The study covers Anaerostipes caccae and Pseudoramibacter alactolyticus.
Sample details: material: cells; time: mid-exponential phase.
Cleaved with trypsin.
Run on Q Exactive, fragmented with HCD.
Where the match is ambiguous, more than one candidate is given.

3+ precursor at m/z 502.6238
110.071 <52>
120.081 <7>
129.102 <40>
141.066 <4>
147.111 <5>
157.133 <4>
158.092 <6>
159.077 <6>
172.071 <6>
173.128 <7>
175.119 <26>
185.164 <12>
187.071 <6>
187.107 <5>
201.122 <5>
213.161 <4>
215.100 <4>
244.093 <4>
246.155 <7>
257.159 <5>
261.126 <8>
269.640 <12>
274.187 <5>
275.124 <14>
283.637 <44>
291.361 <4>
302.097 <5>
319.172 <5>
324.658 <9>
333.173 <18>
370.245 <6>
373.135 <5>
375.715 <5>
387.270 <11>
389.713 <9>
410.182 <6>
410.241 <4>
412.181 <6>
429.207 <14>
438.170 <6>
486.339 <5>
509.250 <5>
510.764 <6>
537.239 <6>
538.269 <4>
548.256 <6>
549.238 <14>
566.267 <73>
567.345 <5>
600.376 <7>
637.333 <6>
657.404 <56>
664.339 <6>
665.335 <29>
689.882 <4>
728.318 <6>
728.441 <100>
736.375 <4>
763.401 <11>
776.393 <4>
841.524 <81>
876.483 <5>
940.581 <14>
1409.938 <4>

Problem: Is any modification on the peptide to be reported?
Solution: No, there is none to report.

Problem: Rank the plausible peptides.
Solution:
- KGDGAHVIAGNVLVR (very high)

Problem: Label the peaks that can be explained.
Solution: 728.441 is y7 | 841.524 is y8 | 566.267 is b6 | 657.404 is y6 | 110.071 is imm H | 283.637 is b6²⁺ | 665.335 is b7 | 175.119 is y1 | 333.173 is b7²⁺ | 429.207 is b5 | 275.124 is b6-NH3²⁺ | 549.238 is b6-NH3 | 185.164 is int(VI-CO) | 387.270 is y3 | 324.658 is b7-NH3²⁺ | 389.713 is b8²⁺ | 600.376 is y5 | 548.256 is b6-H2O | 412.181 is b5-NH3 | 510.764 is b11²⁺ | 172.071 is int(GN) | 370.245 is y3-NH3 | 158.092 is y1-NH3 | 486.339 is y4 | 274.187 is y2 | 257.159 is y2-NH3 | 213.161 is int(VI) | 244.093 is int(DGA) | 538.269 is a6

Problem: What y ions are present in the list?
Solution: y1, y2, y3, y4, y5, y6, y7 and y8.